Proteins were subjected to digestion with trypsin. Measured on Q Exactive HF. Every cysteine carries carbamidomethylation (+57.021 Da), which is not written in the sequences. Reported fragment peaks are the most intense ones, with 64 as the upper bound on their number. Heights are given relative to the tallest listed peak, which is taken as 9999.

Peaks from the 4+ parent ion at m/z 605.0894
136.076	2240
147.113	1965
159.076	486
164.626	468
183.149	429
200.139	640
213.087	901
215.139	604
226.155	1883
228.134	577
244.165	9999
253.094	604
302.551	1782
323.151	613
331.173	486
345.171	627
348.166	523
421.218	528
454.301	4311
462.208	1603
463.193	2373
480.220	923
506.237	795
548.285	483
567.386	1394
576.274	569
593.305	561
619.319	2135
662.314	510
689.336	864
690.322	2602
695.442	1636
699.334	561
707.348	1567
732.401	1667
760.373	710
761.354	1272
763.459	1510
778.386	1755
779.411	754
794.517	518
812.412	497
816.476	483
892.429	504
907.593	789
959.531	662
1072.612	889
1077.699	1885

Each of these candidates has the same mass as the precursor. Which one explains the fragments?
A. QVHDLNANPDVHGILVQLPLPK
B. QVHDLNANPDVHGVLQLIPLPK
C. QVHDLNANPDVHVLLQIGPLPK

QVHDLNANPDVHGILVQLPLPK, labeled A.

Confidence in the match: high
Peaks accounted for: 147.113 -> y_1, 200.139 -> a_2, 213.087 -> int(PD), 226.155 -> y_2-H2O, 228.134 -> b_2, 244.165 -> y_2, 253.094 -> int(HD), 345.171 -> b_6-H2O++, 348.166 -> b_3-NH3, 454.301 -> y_4, 462.208 -> b_4-H2O, 463.193 -> b_4-NH3, 480.220 -> b_4, 506.237 -> int(PDVHG), 567.386 -> y_5, 576.274 -> b_5-NH3, 593.305 -> b_5, 619.319 -> int(PDVHGI), 662.314 -> b_12-NH3++, 689.336 -> b_6-H2O, 690.322 -> b_6-NH3, 695.442 -> y_6, 699.334 -> b_13++, 707.348 -> b_6, 760.373 -> b_7-H2O, 761.354 -> b_7-NH3, 763.459 -> y_14++, 778.386 -> b_7, 794.517 -> y_7, 812.412 -> b_15++, 892.429 -> b_8, 907.593 -> y_8, 1077.699 -> y_10